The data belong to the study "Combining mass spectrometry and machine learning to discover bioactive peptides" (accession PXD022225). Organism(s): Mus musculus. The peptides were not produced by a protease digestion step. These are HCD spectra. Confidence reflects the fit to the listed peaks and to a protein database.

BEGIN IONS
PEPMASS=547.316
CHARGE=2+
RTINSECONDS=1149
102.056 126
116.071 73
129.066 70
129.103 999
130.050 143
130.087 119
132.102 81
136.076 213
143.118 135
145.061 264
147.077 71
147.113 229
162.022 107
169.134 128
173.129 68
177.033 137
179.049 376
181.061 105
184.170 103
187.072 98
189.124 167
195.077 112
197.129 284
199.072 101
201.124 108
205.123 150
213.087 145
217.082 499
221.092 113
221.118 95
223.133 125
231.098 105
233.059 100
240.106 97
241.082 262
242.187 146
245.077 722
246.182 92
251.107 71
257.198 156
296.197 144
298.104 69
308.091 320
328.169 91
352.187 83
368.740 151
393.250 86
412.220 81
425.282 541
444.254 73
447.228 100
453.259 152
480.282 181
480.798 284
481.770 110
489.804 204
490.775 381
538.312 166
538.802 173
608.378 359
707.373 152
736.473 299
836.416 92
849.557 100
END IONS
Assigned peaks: immonium E (102.056) | y1 (132.102) | immonium Y (136.076) | y2 (189.124) | a2 (217.082) | b2 (245.077) | y3 (352.187) | y6++ (368.740) | y7++ (425.282) | b7-H2O++ (444.254) | b7++ (453.259) | y4 (480.282) | y8-H2O++ (480.798) | b8++ (481.770) | y8++ (489.804) | parent-H2O++ (538.312) | parent-NH3++ (538.802) | y5 (608.378) | y6 (736.473) | y7 (849.557)
Peptide call: DELKKKYGI (0.99)
Mods: none | Molecular formula: C50H84N12O15 | Theoretical neutral mass: 1092.6179 Da | Share of listed intensity explained: 40% | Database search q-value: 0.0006 | Protein: Acyl-CoA-binding protein (Dbi, P31786) | Taxon: Mus musculus | Precursor neutral mass: 1092.617 Da | Order taken from the database: none